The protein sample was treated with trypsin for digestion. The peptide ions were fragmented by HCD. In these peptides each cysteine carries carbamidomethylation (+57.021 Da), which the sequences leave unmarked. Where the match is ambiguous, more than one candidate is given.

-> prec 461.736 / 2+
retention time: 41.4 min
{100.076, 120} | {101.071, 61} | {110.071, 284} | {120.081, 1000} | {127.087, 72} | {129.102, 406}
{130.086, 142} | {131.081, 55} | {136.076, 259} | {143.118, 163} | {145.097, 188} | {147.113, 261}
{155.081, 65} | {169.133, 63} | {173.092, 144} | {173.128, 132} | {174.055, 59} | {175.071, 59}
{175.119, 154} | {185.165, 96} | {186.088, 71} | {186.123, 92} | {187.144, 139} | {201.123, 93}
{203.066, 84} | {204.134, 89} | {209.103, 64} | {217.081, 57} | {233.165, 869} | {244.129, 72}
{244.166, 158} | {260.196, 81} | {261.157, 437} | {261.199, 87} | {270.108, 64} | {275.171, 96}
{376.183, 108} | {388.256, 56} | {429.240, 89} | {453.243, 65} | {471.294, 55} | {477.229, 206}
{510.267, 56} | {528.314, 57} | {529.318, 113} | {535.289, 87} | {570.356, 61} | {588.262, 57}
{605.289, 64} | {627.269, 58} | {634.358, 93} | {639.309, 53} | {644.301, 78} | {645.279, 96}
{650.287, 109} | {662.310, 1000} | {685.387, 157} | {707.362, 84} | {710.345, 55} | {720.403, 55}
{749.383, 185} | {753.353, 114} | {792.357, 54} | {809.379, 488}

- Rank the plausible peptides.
  1. LFGQTDNK (0.99)

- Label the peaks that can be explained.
  y1 at 147.113; y3 at 376.183; y4 at 477.229; y5 at 605.289; y7 at 809.379; b2 at 261.157; b6 at 662.310; y1-H2O at 129.102; y1-NH3 at 130.086; y2-NH3 at 244.129; y5-NH3 at 588.262; y7-NH3 at 792.357; b6-H2O at 644.301; a2 at 233.165; GQ internal at 186.088; TD internal at 217.081; imm. Q at 101.071; imm. F at 120.081
Likely also present: ATDVM[Oxidation]IAGK, charge 2, m/z 461.24; its peaks: b2 at 173.092; y2 at 204.134; y3 at 275.171; y4 at 388.256; y5 at 535.289; y6 at 634.358; y7 at 749.383